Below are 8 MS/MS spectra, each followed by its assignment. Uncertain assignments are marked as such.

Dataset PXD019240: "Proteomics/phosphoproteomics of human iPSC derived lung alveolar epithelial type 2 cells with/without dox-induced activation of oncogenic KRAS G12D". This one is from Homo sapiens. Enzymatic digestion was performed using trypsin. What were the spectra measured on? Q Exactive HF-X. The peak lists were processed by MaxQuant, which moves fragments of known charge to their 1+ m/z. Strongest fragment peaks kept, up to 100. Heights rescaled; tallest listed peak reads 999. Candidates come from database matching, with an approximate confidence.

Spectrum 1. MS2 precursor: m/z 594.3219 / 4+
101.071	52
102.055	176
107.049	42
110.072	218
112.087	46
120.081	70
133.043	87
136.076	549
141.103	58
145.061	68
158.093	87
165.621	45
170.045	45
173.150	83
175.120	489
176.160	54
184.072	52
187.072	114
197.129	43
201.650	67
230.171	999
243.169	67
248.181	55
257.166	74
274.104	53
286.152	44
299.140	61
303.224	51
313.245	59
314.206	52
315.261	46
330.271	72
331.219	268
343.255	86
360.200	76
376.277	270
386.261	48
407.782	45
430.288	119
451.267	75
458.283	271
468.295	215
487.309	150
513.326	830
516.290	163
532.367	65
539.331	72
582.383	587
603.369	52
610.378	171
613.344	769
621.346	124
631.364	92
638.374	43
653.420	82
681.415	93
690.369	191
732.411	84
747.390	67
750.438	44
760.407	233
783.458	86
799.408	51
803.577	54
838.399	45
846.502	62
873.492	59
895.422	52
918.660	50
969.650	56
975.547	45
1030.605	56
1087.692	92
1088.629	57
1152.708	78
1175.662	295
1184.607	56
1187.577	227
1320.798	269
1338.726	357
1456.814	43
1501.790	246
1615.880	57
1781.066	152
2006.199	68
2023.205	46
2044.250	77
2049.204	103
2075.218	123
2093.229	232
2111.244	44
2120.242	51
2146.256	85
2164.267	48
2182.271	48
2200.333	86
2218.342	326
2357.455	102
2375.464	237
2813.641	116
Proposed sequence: (tmt)-KESGELYYSIEK(tmt)EGQR (60%); or K(tmt)ESGELYYSIEK(tmt)EGQR (35%)
The doubt is over which residue is modified.
Organism: Homo sapiens
Assignments under the best match: imm. Q 101.071, imm. E 102.055, imm. R-NH3 112.087, imm. Y 136.076, y1-NH3 158.093, y1 175.120, cleaved tag 230.171, int. ESG 274.104, y2-NH3 286.152, a1 330.271, y3 360.200, b2 487.309, a4 603.369, b4 631.364, a5 732.411, b5 760.407, y5 846.502, b6 873.492, y6 975.547, y7 1088.629, y8 1175.662, y9 1338.726, y10 1501.790

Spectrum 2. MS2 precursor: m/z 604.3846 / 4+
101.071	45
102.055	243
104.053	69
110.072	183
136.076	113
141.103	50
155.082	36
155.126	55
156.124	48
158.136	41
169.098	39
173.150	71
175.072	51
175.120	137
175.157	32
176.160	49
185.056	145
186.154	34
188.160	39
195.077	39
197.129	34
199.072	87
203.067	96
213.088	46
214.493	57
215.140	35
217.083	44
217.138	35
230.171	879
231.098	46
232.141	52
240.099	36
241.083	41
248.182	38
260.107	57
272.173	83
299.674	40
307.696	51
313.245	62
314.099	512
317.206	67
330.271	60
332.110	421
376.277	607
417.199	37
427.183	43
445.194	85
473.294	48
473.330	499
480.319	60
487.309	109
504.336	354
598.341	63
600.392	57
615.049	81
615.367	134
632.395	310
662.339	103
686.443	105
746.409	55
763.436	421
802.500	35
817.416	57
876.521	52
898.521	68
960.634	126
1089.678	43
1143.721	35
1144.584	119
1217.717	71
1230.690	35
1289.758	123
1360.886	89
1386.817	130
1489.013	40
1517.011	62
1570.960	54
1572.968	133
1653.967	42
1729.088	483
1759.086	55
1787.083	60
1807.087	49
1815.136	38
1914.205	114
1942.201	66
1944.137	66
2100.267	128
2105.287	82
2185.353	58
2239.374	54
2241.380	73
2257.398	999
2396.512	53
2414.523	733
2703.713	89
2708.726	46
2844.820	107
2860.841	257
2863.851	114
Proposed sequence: (tmt)-KLETTK(tmt)K(tmt)PDNVPK(tmt) (75%)
Assignments: imm. E 102.055, cleaved tag 230.171, a1 330.271, y1 376.277, y2 473.330, b3 600.392, b10+++ 615.049, y4 686.443, y6 898.521, a7 1489.013, b7 1517.011, b9 1729.088, y10 1815.136, a11 1914.205, b11 1942.201, precursor 2414.523

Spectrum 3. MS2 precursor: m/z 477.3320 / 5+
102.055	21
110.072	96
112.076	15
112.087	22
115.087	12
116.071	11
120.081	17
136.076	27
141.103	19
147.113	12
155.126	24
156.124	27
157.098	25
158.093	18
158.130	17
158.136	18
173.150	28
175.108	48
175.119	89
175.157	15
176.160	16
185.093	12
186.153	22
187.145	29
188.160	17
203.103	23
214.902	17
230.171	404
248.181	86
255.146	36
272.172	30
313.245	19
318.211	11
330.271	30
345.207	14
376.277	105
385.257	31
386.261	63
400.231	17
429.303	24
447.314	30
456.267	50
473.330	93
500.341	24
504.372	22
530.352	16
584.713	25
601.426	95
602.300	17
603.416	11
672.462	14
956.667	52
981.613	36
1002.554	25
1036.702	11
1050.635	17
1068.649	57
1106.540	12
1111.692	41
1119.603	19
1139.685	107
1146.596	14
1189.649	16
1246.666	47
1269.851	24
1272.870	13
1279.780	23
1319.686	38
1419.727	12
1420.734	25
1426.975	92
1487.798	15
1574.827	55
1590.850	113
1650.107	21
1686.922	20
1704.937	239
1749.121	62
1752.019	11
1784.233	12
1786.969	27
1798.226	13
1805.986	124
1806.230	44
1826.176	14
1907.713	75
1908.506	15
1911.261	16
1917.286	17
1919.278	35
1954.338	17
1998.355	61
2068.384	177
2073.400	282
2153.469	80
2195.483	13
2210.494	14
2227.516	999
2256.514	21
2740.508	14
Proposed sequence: AK(tmt)AVK(tmt)PK(tmt)AAK(tmt)PK(tmt) (70%)
Assignments: cleaved tag 230.171, y1 376.277, b2 429.303, y2 473.330, b3 500.341, b5 956.667, b6-NH3 1036.702, y7 1426.975, y8 1784.233, y10 1954.338

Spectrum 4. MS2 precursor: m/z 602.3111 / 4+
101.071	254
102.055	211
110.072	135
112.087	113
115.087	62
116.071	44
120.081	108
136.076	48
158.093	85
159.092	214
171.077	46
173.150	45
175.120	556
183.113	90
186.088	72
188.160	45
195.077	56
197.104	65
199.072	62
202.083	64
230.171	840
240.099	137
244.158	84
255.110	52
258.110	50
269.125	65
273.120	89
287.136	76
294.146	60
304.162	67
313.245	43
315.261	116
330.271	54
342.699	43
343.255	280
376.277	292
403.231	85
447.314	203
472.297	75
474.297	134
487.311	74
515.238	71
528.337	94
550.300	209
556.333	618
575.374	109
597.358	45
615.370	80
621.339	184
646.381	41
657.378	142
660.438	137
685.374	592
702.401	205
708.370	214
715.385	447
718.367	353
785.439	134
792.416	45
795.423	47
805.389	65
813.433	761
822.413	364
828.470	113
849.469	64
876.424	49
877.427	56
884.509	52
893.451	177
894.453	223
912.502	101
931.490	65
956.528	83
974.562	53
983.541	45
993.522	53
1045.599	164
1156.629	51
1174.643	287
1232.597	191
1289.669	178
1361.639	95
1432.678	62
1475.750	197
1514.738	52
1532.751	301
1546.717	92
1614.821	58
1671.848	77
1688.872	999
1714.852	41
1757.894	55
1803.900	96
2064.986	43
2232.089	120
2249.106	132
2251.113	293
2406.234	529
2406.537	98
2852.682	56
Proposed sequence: (tmt)-LMEN(deam)GRWDEANAEK(tmt)QR (99%)
Molecular formula: C96[13C]8H166N28[15N]2O33S; Error: -0.4 ppm; Bond coverage: 12 of 15; Organism: Homo sapiens; Residues the ladder does not order: G5-R6, A12-E13, K14-Q15
Assignments: imm. Q 101.071, imm. E 102.055, imm. R-NH3 112.087, y1-NH3 158.093, imm. W 159.092, y1 175.120, cleaved tag 230.171, a1 315.261, b1 343.255, b2 474.297, int. N(deam)GRW 515.238, int. EK(tmt)Q-H2O 597.358, int. EK(tmt)Q 615.370, y3 660.438, b4 718.367, y13-H2O++ 893.451, b6 931.490, y6 974.562, y7 1045.599, y8-H2O 1156.629, y8 1174.643, b8 1232.597, y9 1289.669, b9 1361.639, b10 1432.678, y10 1475.750, b11 1546.717, y11-NH3 1614.821, y12-NH3 1671.848, y12 1688.872, y13 1803.900, precursor 2406.234

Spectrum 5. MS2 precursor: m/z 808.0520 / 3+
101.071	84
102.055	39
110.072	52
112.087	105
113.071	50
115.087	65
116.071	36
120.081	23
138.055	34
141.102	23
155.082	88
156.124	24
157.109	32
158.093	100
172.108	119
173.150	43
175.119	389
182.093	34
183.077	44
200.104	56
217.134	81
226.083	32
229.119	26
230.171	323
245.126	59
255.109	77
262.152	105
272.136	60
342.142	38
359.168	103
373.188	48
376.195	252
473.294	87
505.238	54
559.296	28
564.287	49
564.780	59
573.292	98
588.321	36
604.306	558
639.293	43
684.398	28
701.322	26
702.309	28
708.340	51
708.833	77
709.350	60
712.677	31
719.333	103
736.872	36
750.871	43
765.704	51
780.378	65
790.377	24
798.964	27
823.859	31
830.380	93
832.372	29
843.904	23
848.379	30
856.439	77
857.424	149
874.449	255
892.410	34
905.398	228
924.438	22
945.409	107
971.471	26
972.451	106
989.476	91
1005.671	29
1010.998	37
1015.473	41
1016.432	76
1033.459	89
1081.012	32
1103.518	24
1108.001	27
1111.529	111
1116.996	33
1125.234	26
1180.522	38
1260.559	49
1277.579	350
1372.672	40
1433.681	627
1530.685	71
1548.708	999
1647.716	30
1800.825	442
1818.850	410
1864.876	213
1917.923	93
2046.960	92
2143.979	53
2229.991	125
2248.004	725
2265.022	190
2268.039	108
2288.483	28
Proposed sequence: QASDK(tmt)DDRPFQGEDVENSR (99%)
Molecular formula: C96[13C]4H157N30[15N]O39; Error: -0.7 ppm; Bond coverage: 17 of 18; Organism: Homo sapiens; Residues the ladder does not order: Q1-A2
Assignments: a1 101.071, imm. E 102.055, imm. R-NH3 112.087, imm. F 120.081, y1-H2O 157.109, y1-NH3 158.093, a2 172.108, y1 175.119, b2-H2O 182.093, b2-NH3 183.077, b2 200.104, int. VE 229.119, cleaved tag 230.171, y2-NH3 245.126, y2 262.152, int. DR 272.136, y3-NH3 359.168, int. PFQ 373.188, y3 376.195, int. DK(tmt) 473.294, y4 505.238, b8-H2O++ 564.287, b8-NH3++ 564.780, b8++ 573.292, int. DK(tmt)D 588.321, y5 604.306, y11++ 639.293, y6-H2O 701.322, y6-NH3 702.309, y12-H2O++ 708.340, y12-NH3++ 708.833, y16+++ 712.677, y6 719.333, b11-NH3++ 750.871, y14-NH3++ 823.859, y14++ 832.372, b13-NH3++ 843.904, y7 848.379, b6-H2O 856.439, b6-NH3 857.424, b6 874.449, y8 905.398, b7-H2O 971.471, b7-NH3 972.451, b7 989.476, y15++ 1010.998, b16-NH3++ 1015.473, y9-NH3 1016.432, y9 1033.459, b17++ 1081.012, y17-NH3++ 1103.518, y10 1180.522, y11-NH3 1260.559, y11 1277.579, b10-NH3 1372.672, y12 1433.681, y13-H2O 1530.685, y13 1548.708, b14-H2O 1800.825, b14 1818.850, b15 1917.923, b16 2046.960, b17-NH3 2143.979

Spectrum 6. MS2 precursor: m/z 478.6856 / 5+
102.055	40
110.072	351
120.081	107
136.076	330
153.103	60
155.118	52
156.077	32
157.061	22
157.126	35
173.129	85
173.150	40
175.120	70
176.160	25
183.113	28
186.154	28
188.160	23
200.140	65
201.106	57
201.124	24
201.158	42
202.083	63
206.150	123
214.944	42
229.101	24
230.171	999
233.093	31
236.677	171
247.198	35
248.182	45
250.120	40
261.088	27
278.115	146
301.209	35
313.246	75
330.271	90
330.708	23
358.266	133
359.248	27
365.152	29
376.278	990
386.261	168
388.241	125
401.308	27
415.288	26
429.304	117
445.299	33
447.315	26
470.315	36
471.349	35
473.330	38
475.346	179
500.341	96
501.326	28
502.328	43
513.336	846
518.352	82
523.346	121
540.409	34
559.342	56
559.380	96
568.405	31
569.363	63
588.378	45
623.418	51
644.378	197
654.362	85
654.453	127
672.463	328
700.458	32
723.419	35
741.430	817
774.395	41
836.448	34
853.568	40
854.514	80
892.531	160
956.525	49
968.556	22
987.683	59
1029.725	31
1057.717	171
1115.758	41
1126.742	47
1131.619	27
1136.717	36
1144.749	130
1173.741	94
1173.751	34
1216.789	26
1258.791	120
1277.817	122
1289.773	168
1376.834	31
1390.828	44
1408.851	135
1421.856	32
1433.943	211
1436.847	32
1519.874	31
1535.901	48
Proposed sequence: (tmt)-KAASLK(tmt)SNYNLPMHK(tmt) (98%)
Molecular formula: C99[13C]12H184N25[15N]3O27S; Error: -0.2 ppm; Bond coverage: 13 of 14; Organism: Homo sapiens; Residues the ladder does not order: S4-L5
Assignments: imm. H 110.072, imm. Y 136.076, int. SL-CO 173.129, int. SL-H2O 183.113, int. PM-CO 201.106, int. SL 201.124, int. SN 202.083, b2-H2O++ 206.150, int. PM 229.101, cleaved tag 230.171, int. NY-CO 250.120, int. NY 278.115, a1 330.271, b1 358.266, y1-NH3 359.248, y1 376.278, a2 401.308, b2 429.304, int. K(tmt)S 445.299, int. LK(tmt) 471.349, b3 500.341, y2 513.336, int. K(tmt)SN 559.342, b4-H2O 569.363, y3 644.378, a5 672.463, b5 700.458, y4-H2O 723.419, y4 741.430, y5 854.514, y6 968.556, a6 1029.725, b6 1057.717, b7-H2O 1126.742, y7 1131.619, b7 1144.749, b8 1258.791, b9 1421.856, b10 1535.901

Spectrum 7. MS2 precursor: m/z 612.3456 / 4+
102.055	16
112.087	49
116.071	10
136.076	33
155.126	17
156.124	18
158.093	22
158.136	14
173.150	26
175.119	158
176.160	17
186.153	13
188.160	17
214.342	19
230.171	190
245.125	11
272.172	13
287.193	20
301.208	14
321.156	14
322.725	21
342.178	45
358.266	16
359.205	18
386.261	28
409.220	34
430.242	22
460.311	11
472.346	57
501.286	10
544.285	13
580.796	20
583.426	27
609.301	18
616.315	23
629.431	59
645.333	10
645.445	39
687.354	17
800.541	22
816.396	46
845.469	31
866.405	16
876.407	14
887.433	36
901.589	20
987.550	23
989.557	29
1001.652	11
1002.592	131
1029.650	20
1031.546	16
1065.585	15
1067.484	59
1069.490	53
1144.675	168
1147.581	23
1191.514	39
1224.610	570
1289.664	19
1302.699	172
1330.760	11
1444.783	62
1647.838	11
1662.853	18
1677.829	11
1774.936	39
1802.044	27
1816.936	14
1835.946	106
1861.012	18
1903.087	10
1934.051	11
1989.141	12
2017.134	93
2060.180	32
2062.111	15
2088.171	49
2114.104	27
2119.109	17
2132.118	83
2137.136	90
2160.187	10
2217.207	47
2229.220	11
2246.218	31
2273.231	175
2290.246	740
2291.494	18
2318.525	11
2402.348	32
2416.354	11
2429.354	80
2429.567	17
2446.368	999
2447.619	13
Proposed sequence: (tmt)-GVGK(tmt)TQN(deam)GQDK(tmt)TNAPSR (99%)
Molecular formula: C94[13C]12H179N28[15N]3O34; Error: -0.5 ppm; Bond coverage: 12 of 16; Organism: Homo sapiens; Residues the ladder does not order: G3-K4, G8-D10, P15-S16
Assignments: imm. R-NH3 112.087, y1-NH3 158.093, y1 175.119, cleaved tag 230.171, y2-NH3 245.125, b1 287.193, y3-NH3 342.178, a2 358.266, y3 359.205, b2 386.261, y4 430.242, y5 544.285, y6 645.333, b4 800.541, b5 901.589, a6 1001.652, y7 1002.592, b6 1029.650, b7 1144.675, y10 1302.699, b10 1444.783, b11 1802.044, b12 1903.087, a13 1989.141, b13 2017.134, a14 2060.180, b14 2088.171, y16 2160.187, precursor 2446.368

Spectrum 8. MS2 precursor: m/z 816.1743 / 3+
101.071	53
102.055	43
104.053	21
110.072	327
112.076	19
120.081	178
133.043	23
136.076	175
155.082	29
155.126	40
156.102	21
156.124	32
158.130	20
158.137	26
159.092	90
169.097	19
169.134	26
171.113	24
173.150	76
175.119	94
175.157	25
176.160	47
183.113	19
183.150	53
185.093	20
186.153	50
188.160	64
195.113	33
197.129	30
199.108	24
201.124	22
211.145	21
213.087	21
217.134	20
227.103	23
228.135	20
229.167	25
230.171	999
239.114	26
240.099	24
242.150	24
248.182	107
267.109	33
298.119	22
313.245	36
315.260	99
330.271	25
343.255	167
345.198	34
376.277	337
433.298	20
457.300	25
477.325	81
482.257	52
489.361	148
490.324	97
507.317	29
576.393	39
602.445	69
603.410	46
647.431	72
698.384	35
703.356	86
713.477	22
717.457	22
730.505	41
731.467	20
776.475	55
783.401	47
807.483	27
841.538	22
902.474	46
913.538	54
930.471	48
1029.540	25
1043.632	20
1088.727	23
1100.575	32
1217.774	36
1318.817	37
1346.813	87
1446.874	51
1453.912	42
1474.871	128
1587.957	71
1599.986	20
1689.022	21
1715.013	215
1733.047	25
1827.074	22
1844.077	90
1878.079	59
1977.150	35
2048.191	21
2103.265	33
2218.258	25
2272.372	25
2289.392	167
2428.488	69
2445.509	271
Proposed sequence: (tmt)-LFIQK(tmt)EEQLQQILK(tmt) via the M+1 peak (99%)
Molecular formula: C105[13C]12H196N23[15N]3O29; Bond coverage: 13 of 13; Organism: Homo sapiens; Residues the ladder does not order: none
Assignments: imm. Q 101.071, imm. E 102.055, imm. F 120.081, cleaved tag 230.171, a1 315.260, b1 343.255, y1 376.277, y2 489.361, b2 490.324, y3 602.445, b3 603.410, y4-NH3 713.477, y4 730.505, b4 731.467, y5-NH3 841.538, b11-H2O++ 913.538, y13-NH3++ 1043.632, b5 1088.727, b6 1217.774, a7 1318.817, b7 1346.813, a8 1446.874, b8 1474.871, b9 1587.957, b11 1844.077, y13 2103.265, precursor 2445.509